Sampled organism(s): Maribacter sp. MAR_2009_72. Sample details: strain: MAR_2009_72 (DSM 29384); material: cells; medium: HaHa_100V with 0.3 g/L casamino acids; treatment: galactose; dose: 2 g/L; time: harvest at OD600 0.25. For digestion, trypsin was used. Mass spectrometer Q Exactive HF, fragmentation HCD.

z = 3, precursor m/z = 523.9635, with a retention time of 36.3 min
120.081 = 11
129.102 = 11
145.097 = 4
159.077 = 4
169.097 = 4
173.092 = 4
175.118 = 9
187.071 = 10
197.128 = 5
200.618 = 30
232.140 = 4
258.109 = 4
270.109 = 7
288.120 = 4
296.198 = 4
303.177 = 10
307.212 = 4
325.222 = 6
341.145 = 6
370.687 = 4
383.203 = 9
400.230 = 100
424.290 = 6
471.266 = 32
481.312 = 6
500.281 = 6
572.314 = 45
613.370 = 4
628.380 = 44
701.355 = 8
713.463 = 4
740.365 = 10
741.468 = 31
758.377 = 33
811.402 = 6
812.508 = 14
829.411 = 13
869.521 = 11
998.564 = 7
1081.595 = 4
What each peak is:
m/z 175.118: y(1) +R
m/z 232.140: y(2) +G
m/z 303.177: y(3) +A
m/z 400.230: y(4) +P
m/z 200.618: y(4)^2+
m/z 471.266: y(5) +A
m/z 572.314: y(6) +T
m/z 701.355: y(7) +E
m/z 758.377: y(8) +G
m/z 829.411: y(9) +A
m/z 325.222: b(3) +KPV
m/z 424.290: b(4) +V
m/z 481.312: b(5) +G
m/z 628.380: b(6) +F
m/z 741.468: b(7) +I
m/z 812.508: b(8) +A
m/z 869.521: b(9) +G
m/z 998.564: b(10) +E
m/z 383.203: y(4)-NH3
m/z 740.365: y(8)-H2O
m/z 370.687: y(8)-H2O^2+
m/z 811.402: y(9)-H2O
m/z 307.212: b(3)-H2O
m/z 1081.595: b(11)-H2O
m/z 145.097: internal-TA-CO
m/z 159.077: internal-GE-CO
m/z 169.097: internal-AP
m/z 173.092: internal-TA
m/z 187.071: internal-GE
m/z 197.128: internal-PV
m/z 258.109: internal-AGE
m/z 270.109: internal-GET-H2O
m/z 288.120: internal-GET
m/z 296.198: internal-PVV
m/z 613.370: internal-PVVGFI
m/z 120.081: imm. F
Best hit: KPVVGFIAGETAPAGR (confident)
Theoretical neutral mass: 1568.8675 Da | Error: +0.8 ppm | Intensity explained: 95% | Source protein: Succinate--CoA ligase [ADP-forming] subunit alpha (sucD, A0A1H4RTW8) | Location: 229-244 | Neutral mass: 1568.869 Da